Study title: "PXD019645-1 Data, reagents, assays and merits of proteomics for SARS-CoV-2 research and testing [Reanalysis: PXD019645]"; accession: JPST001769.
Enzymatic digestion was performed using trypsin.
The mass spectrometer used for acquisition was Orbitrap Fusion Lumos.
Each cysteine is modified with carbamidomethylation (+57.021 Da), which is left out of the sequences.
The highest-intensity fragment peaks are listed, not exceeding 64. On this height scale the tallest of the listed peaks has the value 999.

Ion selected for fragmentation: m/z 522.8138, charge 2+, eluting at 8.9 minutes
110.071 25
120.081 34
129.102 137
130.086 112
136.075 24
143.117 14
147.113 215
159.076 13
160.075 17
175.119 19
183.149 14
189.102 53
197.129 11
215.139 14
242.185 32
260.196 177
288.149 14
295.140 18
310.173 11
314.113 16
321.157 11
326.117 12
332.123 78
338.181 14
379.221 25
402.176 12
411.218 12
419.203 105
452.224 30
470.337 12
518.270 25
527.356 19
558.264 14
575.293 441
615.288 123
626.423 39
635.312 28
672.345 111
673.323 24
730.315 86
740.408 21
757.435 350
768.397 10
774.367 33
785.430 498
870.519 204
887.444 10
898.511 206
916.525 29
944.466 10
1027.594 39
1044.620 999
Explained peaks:
y1	147.113
y2	260.196
y4	470.337
y5	527.356
y6	626.423
b3	419.203
b4	518.270
b5	575.293
b5++	288.149
b6	672.345
b7	785.430
b8	898.511
y1-H2O	129.102
y1-NH3	130.086
y2-H2O	242.185
b3-NH3	402.176
b5-NH3	558.264
b7-NH3	768.397
a7	757.435
a8	870.519
parent	1044.620
Imm-F	120.081
Proposed peptide: RFDVGPILK, probability 0.99
Precursor mass error: +0.3 ppm
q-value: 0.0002
Order not fixed by the main ion series: R1-D3